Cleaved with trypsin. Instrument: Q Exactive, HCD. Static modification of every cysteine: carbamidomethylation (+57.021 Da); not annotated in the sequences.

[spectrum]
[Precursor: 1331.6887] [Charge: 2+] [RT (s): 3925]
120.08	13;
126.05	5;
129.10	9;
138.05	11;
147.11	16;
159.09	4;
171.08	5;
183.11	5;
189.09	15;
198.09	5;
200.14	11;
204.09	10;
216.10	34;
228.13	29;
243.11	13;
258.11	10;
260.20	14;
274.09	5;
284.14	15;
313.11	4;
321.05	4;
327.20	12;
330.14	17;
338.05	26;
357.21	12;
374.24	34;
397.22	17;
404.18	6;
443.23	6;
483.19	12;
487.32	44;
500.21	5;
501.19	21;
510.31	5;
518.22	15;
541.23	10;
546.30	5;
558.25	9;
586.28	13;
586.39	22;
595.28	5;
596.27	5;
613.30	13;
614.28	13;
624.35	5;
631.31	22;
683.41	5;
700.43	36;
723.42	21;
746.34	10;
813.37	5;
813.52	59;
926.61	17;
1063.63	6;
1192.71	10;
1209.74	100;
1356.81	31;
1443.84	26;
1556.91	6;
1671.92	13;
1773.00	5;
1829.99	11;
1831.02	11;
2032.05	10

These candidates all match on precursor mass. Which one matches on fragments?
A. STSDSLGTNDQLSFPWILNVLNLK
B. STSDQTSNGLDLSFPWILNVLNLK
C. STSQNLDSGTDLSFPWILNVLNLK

Option C.

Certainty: high, 99%
Fragment annotation: y1 147.11; y2 260.20; y3 374.24; y4 487.32; y5 586.39; y6 700.43; y7 813.52; y8 926.61; y10 1209.74; y11 1356.81; y12 1443.84; y13 1556.91; y14 1671.92; y15 1773.00; y16 1829.99; y18 2032.05; b2 189.09; b4 404.18; b5 518.22; b6 631.31; b7 746.34; y1-H2O 129.10; y3-NH3 357.21; y6-NH3 683.41; y10-NH3 1192.71; b2-H2O 171.08; b3-H2O 258.11; b5-H2O 500.21; b5-NH3 501.19; b6-H2O 613.30; b6-NH3 614.28; int. SQ-H2O 198.09; int. NL-CO 200.14; int. SQ 216.10; int. NL 228.13; int. QN 243.11; int. PW 284.14; int. LNV 327.20; int. SQN 330.14; int. PWI 397.22; int. SQNL 443.23; int. PWIL 510.31; int. PWILNV 723.42; Imm-F 120.08; Imm-W 159.09